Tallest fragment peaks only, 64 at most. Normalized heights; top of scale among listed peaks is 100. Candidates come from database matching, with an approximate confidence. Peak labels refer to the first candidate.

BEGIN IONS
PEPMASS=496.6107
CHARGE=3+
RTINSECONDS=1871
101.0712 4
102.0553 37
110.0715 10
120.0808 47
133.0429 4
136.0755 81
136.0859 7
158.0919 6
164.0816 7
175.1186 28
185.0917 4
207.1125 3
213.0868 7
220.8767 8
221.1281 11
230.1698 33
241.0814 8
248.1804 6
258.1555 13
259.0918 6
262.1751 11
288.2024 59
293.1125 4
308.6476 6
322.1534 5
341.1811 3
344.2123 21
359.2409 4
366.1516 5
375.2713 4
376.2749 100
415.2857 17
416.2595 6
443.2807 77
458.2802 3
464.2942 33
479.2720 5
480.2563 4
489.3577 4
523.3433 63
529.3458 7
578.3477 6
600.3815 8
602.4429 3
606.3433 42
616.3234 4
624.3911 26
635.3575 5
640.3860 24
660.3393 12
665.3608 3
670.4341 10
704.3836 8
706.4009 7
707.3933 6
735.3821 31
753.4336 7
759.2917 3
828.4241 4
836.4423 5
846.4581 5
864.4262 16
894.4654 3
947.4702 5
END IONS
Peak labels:
376.27 y1
523.34 y2
262.18 y2++
624.39 y3
753.43 y4
344.21 b1
443.28 b2
606.34 b3
735.38 b4
864.43 b5
947.47 b6-H2O
415.29 a2
578.35 a3
707.39 a4
241.08 int. EE-H2O
259.09 int. EE
293.11 int. YE
102.06 imm. E
120.08 imm. F
136.08 imm. Y
230.17 cleaved tag
Ranking:
#1 [+229.1629]-NVYEETFK[+229.1629]: firm, 99%
PTMs: a TMT 6/10/11-plex tag on the N-terminus and a TMT 6/10/11-plex tag on K8 | Molecular formula: C63[13C]8H108N12[15N]2O20 | Mass error: +2.0 ppm | Share of listed intensity explained: 64% | Precursor neutral mass: 1486.810 Da
Probably co-isolated: [+229.1629]-LDSDTQALIQR/3 at m/z 496.95, with y1 175.12, y3 416.26, b2 458.28, y4 529.35, y5 600.38, b4 660.34

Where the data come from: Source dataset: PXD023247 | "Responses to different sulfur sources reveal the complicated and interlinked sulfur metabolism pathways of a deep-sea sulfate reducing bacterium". Sample: Oceanidesulfovibrio marinus. Experimental condition: run type: fraction series; strain: CS1; material: cells. For digestion, trypsin was used. Spectra were acquired by HCD fragmentation; the instrument was Q Exactive Plus.